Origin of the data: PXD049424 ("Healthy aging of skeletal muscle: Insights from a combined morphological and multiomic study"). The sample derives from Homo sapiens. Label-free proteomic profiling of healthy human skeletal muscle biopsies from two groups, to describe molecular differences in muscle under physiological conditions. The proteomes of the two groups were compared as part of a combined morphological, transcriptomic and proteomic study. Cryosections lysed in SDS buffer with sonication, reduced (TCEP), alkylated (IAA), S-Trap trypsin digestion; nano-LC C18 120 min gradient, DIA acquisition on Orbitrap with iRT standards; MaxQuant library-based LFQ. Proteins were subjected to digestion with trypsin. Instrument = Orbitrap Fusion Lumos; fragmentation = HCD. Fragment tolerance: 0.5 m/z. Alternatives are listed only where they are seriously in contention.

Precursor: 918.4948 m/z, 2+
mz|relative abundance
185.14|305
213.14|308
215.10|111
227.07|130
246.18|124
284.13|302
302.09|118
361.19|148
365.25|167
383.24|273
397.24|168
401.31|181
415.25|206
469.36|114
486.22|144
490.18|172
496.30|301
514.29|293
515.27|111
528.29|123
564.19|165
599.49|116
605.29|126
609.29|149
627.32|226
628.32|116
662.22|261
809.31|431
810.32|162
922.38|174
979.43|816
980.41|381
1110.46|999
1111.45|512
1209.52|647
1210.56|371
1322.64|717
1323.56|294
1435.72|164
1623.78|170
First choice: LVSTLLVMGIFGDEDVK (0.99)
Mods: none
Molecular formula: C83H138N18O26S
Error: +0.0 ppm
Intensity explained: 85%
Cleavages seen: 12 of 16
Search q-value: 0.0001
Organism: Homo sapiens
Peak identities: [(185.14, "a2"), (213.14, "b2"), (246.18, "y2"), (361.19, "y3"), (383.24, "b4-H2O"), (401.31, "b4"), (486.22, "a5"), (490.18, "y4"), (496.30, "b5-H2O"), (514.29, "b5"), (515.27, "b5 isotope"), (599.49, "a6"), (605.29, "y5 or y11(2+)"), (609.29, "b6-H2O"), (627.32, "b6"), (628.32, "b6 isotope"), (662.22, "y6"), (809.31, "y7"), (810.32, "y7 isotope"), (922.38, "y8"), (979.43, "y9"), (980.41, "y9 isotope"), (1110.46, "y10"), (1111.45, "y10 isotope"), (1209.52, "y11"), (1210.56, "y11 isotope"), (1322.64, "y12"), (1323.56, "y12 isotope"), (1435.72, "y13"), (1623.78, "y15")]